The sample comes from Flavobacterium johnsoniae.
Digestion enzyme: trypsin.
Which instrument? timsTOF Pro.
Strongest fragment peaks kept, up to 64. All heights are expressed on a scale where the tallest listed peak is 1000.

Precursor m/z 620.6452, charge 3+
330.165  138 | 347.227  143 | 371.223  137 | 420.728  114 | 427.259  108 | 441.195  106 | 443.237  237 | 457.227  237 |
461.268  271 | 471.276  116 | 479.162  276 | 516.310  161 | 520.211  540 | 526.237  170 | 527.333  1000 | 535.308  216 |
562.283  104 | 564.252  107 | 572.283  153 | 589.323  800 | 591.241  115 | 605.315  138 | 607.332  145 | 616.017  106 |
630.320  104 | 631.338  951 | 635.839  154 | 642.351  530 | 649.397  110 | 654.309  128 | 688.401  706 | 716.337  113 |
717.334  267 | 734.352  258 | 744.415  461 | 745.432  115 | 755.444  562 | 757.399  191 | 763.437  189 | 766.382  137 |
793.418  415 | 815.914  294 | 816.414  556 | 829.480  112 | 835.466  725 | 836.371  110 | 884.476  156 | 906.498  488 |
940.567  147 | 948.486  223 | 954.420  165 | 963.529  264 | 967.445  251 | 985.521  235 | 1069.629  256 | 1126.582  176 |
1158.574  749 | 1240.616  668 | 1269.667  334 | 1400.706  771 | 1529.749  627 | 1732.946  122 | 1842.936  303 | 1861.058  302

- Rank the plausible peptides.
  NYNQITYGAFVQNTVK
Match confidence: high

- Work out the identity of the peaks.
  [(347.227, "y3"), (461.268, "y4"), (589.323, "y5"), (688.401, "y6"), (835.466, "y7"), (906.498, "y8"), (963.529, "y9"), (1126.582, "y10"), (520.211, "b4"), (734.352, "b6"), (954.420, "b8"), (605.315, "y11-H2O++"), (716.337, "b6-H2O"), (717.334, "b6-NH3")]
Likely interfering peptide: DLTEMAEEGKLDPVVGR, 3+, precursor 620.31. Ions: b3 330.165, y6 642.351, y12 1269.667, y13 1400.706, y14 1529.749